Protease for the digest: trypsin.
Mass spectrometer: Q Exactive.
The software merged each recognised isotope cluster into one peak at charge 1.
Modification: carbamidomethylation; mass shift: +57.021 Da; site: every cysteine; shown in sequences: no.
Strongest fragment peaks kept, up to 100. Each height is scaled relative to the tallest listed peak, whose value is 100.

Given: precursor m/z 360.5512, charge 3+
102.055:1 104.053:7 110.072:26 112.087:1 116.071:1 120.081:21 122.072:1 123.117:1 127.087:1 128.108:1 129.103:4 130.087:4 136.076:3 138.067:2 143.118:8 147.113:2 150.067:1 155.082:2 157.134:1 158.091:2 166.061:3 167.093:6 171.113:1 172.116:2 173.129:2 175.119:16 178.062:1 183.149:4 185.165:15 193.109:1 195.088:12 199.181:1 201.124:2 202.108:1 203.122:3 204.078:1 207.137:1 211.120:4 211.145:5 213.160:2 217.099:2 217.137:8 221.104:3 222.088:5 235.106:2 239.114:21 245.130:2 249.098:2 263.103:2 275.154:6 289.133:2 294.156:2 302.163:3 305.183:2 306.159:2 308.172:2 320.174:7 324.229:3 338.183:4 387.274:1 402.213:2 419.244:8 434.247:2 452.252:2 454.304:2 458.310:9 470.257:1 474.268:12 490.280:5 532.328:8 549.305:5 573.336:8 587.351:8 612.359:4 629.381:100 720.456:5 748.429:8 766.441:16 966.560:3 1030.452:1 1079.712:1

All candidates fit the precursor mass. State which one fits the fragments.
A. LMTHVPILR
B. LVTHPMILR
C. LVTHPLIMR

C

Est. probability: 99%
Fragment annotation: 104.053 immonium M | 110.072 immonium H | 112.087 immonium R-NH3 | 158.091 y(1)-NH3 | 173.129 int VT-CO | 175.119 y(1) | 183.149 int PL-CO | 185.165 a(2) | 201.124 int VT | 211.120 int TH-CO | 211.145 int PL | 213.160 b(2) | 217.137 int IM-CO | 221.104 int TH-H2O | 239.114 int TH | 245.130 int IM | 289.133 y(2)-NH3 | 306.159 y(2) | 320.174 int VTH-H2O | 324.229 int PLI | 338.183 int VTH | 402.213 y(3)-NH3 | 419.244 y(3) | 434.247 y(7)^2 | 532.328 y(4) | 612.359 y(5)-NH3 | 629.381 y(5) | 766.441 y(6) | 966.560 y(8)